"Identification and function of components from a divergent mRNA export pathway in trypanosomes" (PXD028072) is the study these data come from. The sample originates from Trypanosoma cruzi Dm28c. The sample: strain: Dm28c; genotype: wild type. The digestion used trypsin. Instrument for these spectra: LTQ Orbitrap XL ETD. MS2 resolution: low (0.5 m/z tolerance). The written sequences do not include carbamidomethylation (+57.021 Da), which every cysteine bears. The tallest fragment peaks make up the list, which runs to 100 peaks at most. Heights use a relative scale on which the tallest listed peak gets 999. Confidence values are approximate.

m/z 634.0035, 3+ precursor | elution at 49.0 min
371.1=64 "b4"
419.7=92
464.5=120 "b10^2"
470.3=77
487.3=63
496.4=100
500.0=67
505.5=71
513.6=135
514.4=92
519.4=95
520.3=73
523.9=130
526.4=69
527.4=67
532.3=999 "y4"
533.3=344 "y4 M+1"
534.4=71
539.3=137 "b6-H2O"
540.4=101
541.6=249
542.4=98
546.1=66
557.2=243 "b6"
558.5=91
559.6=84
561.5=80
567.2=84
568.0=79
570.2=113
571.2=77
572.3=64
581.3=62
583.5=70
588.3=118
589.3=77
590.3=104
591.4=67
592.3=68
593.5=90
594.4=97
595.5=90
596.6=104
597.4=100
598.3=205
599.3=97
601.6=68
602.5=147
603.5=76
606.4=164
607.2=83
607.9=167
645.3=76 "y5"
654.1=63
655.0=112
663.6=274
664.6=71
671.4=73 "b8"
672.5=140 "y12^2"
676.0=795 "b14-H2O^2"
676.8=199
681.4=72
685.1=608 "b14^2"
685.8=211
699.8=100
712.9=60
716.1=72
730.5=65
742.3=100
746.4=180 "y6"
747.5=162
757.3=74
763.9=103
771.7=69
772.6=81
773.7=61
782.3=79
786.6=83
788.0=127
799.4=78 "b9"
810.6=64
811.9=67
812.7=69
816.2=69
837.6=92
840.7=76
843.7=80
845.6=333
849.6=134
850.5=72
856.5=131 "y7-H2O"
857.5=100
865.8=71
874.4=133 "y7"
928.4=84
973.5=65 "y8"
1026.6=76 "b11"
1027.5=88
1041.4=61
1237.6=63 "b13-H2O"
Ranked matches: {"LAADSVGGQQVQTIPM[+15.9949]IR": 0.99}
Elemental formula: C80H138N24O27S
Matched intensity: 35%
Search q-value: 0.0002
Source protein: ATPase alpha subunit (TCDM_07023, V5AVB0)
Position in protein: 434-451
Residues the ladder does not order: L1-D4, S5-V6, P15-R18